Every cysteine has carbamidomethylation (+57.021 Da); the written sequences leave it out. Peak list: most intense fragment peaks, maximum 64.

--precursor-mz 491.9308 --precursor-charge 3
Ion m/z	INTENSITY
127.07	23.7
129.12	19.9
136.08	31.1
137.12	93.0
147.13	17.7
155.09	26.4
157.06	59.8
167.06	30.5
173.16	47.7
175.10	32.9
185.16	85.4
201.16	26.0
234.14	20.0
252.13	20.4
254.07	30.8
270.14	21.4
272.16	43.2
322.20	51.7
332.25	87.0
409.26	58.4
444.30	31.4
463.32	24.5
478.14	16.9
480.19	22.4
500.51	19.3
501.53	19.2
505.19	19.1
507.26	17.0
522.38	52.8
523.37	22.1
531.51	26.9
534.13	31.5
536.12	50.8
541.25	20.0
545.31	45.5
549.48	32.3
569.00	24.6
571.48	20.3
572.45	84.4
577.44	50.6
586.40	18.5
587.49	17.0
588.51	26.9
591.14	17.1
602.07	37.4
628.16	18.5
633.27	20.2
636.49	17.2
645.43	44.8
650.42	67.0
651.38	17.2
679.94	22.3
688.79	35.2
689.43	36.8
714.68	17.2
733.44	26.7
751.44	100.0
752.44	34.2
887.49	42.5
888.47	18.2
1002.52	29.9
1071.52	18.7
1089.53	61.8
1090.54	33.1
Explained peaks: 409.26: y3+ +HSR[Label:13C(6)15N(4)], 522.38: y4+ +L, 650.42: y5+ +Q, 751.44: y6+ +T, 887.49: y7+ +K[Label:13C(6)15N(2)], 444.30: y7++, 1002.52: y8+ +D, 1089.53: y9+ +S, 545.31: y9++, 688.79: y12++ +SSL, 633.27: y5-NH3+, 733.44: y6-H2O+, 679.94: y12-H2O++, 157.06: a2+, 167.06: y1-H2O+ or b2-H2O+, 185.16: y1+ or b2+, 272.16: y2+ or b3+, 602.07: y10++ or b11++, 636.49: b12-H2O++ or y11-H2O++, 645.43: y11++ or b12++, 523.37: y4+ M+1, 651.38: y5+ M+1, 752.44: y6+ M+1, 888.47: y7+ M+1, 1090.54: y9+ M+1
Hits:
1. PSSLSDK[Label:13C(6)15N(2)]TQLHSR[Label:13C(6)15N(4)] (0.99)
Modified residues: a heavy SILAC label on K7 and a heavy SILAC label on R13
Elemental formula: C48[13C]12H102N14[15N]6O22
Error: +0.2 ppm
Intensity explained: 46%
Cleavages seen: 8 of 12
From protein: Fermitin family homolog 3 (FERMT3, Q86UX7)
Observed mass: 1472.771 Da

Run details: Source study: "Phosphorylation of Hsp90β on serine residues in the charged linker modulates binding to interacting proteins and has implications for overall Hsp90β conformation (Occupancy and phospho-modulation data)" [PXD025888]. Material from Homo sapiens was analysed. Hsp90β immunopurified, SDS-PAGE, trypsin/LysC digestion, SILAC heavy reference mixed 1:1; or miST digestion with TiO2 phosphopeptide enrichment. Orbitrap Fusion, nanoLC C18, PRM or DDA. The mass spectrometer used for acquisition was Orbitrap Fusion. The fragment scans are low resolution (about ±0.5 m/z).